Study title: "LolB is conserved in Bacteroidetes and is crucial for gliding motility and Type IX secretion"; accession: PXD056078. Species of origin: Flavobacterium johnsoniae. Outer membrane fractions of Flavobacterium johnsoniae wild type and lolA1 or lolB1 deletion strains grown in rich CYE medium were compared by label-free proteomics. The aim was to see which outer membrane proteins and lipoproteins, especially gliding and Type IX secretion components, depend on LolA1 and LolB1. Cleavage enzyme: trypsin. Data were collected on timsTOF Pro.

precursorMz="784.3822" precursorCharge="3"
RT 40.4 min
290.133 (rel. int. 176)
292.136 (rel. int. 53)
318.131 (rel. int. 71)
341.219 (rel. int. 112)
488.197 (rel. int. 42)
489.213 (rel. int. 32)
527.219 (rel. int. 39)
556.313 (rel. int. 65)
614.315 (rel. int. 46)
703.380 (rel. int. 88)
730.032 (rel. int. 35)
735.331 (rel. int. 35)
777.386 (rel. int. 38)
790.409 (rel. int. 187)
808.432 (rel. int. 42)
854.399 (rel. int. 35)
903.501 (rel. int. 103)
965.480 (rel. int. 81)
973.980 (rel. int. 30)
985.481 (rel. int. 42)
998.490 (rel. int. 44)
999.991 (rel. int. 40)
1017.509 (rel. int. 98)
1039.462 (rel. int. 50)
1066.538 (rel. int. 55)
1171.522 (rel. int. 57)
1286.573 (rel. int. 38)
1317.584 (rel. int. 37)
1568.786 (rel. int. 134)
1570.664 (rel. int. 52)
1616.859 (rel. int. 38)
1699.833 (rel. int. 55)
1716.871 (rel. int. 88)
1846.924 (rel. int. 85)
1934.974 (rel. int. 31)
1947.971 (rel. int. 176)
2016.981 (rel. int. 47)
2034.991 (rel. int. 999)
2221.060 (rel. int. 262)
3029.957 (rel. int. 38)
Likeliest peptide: MWSTETGHIQNYISFTNPPK
Certainty: 99%
Other contenders: none
Modifications: none
Elemental formula: C106H155N27O32S
Calculated mass: 2350.1052 Da
Precursor error: +8.3 ppm
Matched intensity: 36%
Cleavages seen: 10 of 19
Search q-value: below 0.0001
Measured neutral mass: 2350.125 Da
Residues the ladder does not order: M1-W2, T4-E5, T6-Q10, T16-N17, P18-K20
Labelled peaks:
341.219  y3
556.313  y5
703.380  y6
790.409  y7
903.501  y8
1066.538  y9
1716.871  y15
973.980  y17^2
1017.509  y18^2
318.131  b2
1171.522  b10
1699.833  y15-NH3
965.480  y17-NH3^2
2016.981  y18-NH3
488.197  b4-H2O
290.133  a2